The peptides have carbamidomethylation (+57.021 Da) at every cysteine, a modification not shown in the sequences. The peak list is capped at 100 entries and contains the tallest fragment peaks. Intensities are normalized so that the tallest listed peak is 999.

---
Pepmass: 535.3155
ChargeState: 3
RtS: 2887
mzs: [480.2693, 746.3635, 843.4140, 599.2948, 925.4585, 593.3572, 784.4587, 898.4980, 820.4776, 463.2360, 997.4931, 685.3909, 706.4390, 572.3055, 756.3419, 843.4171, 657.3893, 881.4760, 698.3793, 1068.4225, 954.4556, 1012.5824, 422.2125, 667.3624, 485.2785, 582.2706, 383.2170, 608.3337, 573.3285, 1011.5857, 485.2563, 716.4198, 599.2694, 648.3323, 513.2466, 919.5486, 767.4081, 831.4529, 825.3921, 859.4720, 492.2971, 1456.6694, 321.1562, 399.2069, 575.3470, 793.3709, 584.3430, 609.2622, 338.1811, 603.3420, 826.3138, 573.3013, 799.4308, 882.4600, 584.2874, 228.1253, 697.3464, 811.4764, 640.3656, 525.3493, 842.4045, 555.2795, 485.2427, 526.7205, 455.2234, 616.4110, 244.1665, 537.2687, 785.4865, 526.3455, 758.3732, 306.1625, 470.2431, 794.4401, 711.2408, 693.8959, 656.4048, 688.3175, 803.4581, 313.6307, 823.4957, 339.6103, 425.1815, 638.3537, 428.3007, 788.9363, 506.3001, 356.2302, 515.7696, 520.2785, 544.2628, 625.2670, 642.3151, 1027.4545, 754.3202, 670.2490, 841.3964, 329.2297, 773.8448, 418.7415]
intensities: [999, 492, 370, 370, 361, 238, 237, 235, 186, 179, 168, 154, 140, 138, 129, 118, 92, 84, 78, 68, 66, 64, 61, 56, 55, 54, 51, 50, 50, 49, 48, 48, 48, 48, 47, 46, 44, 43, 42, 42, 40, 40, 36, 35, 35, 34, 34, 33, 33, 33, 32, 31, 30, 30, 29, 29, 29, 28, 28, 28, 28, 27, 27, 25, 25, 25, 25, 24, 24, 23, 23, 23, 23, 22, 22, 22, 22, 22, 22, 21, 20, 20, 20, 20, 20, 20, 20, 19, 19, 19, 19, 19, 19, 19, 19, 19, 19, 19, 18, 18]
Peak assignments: 383.22 y3; 480.27 y4; 593.36 y5; 706.44 y6; 820.48 y7; 919.55 y8; 572.31 b5; 685.39 b6; 784.46 b7; 898.50 b8; 1011.59 b9; 506.30 b9^2+; 803.46 y7-17; 693.90 y12-17^2+; 555.28 b5-17; 881.48 b8-17; 356.23 internal LKN
Top hit: SLKNEIVNIIPHAR
Est. probability: 99%
Elemental formula: C71H122N22O20
Mass error: +2.6 ppm
Share of listed intensity explained: 36%
Neutral mass: 1602.925 Da
Order not shown by the fragments: S1-E5, H12-R14

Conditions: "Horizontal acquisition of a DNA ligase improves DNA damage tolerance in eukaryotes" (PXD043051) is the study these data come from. Organism of origin: Adineta vaga. The sample: material: whole animal soluble protein extract. The digestion used trypsin. Acquisition was done on timsTOF Pro.